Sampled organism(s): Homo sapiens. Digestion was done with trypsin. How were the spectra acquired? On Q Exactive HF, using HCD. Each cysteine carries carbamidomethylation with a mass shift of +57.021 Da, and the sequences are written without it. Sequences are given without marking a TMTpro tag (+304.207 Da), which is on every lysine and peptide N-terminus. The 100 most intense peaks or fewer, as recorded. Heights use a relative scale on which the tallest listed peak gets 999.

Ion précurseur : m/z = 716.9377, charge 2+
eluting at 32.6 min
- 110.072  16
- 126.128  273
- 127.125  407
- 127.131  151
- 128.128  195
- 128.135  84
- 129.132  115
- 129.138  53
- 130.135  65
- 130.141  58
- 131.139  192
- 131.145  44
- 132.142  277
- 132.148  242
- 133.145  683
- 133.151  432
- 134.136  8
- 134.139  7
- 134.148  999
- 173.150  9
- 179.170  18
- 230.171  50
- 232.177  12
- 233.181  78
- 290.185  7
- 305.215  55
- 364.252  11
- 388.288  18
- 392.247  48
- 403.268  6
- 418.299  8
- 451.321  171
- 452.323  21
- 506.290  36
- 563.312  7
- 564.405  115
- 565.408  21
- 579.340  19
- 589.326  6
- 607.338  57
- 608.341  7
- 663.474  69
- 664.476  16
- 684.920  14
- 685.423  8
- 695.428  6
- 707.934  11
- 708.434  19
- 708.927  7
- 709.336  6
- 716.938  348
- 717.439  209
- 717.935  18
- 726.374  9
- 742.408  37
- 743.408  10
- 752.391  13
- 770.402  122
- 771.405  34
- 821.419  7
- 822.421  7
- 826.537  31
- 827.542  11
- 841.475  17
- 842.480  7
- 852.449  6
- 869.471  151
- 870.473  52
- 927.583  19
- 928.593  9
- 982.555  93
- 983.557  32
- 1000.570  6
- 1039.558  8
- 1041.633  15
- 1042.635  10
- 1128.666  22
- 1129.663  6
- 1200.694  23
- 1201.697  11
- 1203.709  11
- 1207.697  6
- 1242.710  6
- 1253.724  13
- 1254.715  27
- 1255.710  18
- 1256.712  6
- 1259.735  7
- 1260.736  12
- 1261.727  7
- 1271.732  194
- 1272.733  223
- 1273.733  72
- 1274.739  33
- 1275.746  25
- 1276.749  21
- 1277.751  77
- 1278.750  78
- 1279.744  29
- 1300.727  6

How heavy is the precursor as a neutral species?
Subtract 1.00728 from the m/z and multiply the result by 2: 1431.861 Da.

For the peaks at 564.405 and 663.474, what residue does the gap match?
A difference of 99.069 is observed; it matches valine (V), residue mass 99.068.

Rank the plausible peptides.
SNTYVIK (99%)

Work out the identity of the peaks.
134.148 is tag reporter, 133.145 is tag reporter, 133.151 is tag reporter, 127.125 is tag reporter, 716.938 is precursor++, 132.142 is tag reporter, 126.128 is tag reporter, 132.148 is tag reporter, 717.439 is precursor++ isotope, 128.128 is tag reporter, 131.139 is tag reporter, 451.321 is y1, 127.131 is tag reporter, 869.471 is b5, 770.402 is b4, 129.132 is tag reporter, 564.405 is y2, 982.555 is b6, 128.135 is tag reporter, 663.474 is y3, 130.135 is tag reporter, 130.141 is tag reporter, 607.338 is b3, 305.215 is tag ion, 129.138 is tag reporter, 870.473 is b5 isotope, 392.247 is b1, 131.145 is tag reporter, 742.408 is a4, 506.290 is b2, 771.405 is b4 isotope, 983.557 is b6 isotope, 826.537 is y4, 452.323 is y1 isotope, 565.408 is y2 isotope, 579.340 is a3, 927.583 is y5, 708.434 is precursor-H2O++ isotope, 717.935 is precursor++ 2nd isotope, 841.475 is a5, 664.476 is y3 isotope, 1041.633 is y6, 752.391 is b4-H2O, 707.934 is precursor-H2O++, 827.542 is y4 isotope, 364.252 is a1, 1042.635 is y6 isotope, 743.408 is a4 isotope, 928.593 is y5 isotope, 842.480 is a5 isotope, 134.139 is tag reporter, 608.341 is b3 isotope, 852.449 is b5-NH3, 589.326 is b3-H2O